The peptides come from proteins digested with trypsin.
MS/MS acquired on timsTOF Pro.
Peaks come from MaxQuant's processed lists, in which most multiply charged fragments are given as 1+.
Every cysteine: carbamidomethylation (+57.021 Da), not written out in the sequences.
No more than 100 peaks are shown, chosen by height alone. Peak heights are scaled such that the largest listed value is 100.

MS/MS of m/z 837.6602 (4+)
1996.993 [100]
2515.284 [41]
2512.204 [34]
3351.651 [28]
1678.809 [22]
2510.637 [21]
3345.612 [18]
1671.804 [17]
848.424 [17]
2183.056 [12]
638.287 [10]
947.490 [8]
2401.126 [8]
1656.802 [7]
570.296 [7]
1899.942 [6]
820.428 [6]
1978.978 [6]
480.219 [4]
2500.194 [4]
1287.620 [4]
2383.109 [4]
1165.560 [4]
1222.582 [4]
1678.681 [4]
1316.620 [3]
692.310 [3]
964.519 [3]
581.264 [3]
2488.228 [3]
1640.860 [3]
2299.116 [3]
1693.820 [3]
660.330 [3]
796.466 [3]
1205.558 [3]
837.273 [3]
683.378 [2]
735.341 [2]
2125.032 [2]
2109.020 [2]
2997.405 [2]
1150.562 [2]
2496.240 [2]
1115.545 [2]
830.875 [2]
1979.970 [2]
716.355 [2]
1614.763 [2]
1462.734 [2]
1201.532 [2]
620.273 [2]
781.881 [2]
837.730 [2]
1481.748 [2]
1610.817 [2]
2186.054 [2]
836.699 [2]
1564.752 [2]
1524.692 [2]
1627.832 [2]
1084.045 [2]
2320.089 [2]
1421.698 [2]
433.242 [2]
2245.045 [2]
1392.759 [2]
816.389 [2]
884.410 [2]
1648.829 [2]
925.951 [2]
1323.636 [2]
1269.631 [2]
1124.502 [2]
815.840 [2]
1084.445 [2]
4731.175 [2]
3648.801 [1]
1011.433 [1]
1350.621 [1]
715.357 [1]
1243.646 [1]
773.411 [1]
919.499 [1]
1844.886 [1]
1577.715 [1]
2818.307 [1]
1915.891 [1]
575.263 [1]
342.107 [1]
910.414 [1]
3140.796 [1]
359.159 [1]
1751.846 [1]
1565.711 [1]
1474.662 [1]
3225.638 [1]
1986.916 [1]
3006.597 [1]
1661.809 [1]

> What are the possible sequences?
VDHQTGPIVW(+31.99)GEPGTNGQHAFYQLIHQGTK [fairly high]

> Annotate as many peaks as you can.
y4 433.242
b4 480.219
y5 570.296
b5 581.264
b6-H2O 620.273
b6 638.287
y6 683.378
b7 735.341
y7 796.466
a8 820.428
b8 848.424
a9 919.499
b9 947.490
b10 1165.560
b11-NH3 1205.558
b11 1222.582
y14-NH3 1610.817
y14 1627.832
y17 1899.942
y18-H2O 1978.978
y18-H2O M+1 1979.970
y18 1996.993
y19-NH3 2109.020
y20 2183.056
y21-H2O 2383.109
y21 2401.126
y22 2500.194

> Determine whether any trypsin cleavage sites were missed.
None.

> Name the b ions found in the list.
b4, b5, b6, b7, b8, b9, b10 and b11.

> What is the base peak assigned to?
Ion y18 is the peak at m/z 1996.993: the last 18 residues (PGTNGQHAFYQLIHQGTK), charge 1+.